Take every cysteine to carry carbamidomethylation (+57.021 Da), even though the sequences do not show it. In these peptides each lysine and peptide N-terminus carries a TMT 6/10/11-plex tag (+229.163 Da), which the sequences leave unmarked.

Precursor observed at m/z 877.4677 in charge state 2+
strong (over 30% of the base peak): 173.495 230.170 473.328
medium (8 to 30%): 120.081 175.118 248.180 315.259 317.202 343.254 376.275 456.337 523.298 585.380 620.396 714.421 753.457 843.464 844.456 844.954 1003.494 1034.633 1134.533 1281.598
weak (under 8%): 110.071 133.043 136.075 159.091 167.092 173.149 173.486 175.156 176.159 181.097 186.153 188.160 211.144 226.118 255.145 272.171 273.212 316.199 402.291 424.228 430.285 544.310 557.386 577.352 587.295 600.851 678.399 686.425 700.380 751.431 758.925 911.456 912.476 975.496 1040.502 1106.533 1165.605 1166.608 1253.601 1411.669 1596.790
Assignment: ILEEECMFPK (0.99)
Mods: only the fixed ones; Molecular formula: C73[13C]8H130N14[15N]2O22S2; Calculated mass: 1752.9196 Da; Matched intensity: 55%; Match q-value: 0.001; Measured neutral mass: 1752.921 Da; Cleavage: one end was not made by the enzyme; Residues whose order the peaks leave open: none
Ion assignments: 376.275 [y1+ +K]; 473.328 [y2+ +P]; 620.396 [y3+ +F]; 751.431 [y4+ +M]; 1040.502 [y6+ +EC]; 1411.669 [y9+ +LEE]; 343.254 [b1+ +I]; 456.337 [b2+ +L]; 585.380 [b3+ +E]; 714.421 [b4+ +E]; 843.464 [b5+ +E]; 1003.494 [b6+ +C]; 1134.533 [b7+ +M]; 1281.598 [b8+ +F]; 315.259 [a1+]; 557.386 [a3+]; 686.425 [a4+]; 975.496 [a6+]; 1106.533 [a7+]; 1253.601 [a8+]; 120.081 [imm. F]; 133.043 [imm. C(cam)]; 230.170 [tag ion]

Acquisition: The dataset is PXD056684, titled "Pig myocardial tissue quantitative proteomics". The sample derives from Sus scrofa domesticus. Experimental condition: strain: Large White; material: myocardial tissue. The protease used was trypsin. Instrument = Orbitrap Fusion; fragmentation = HCD.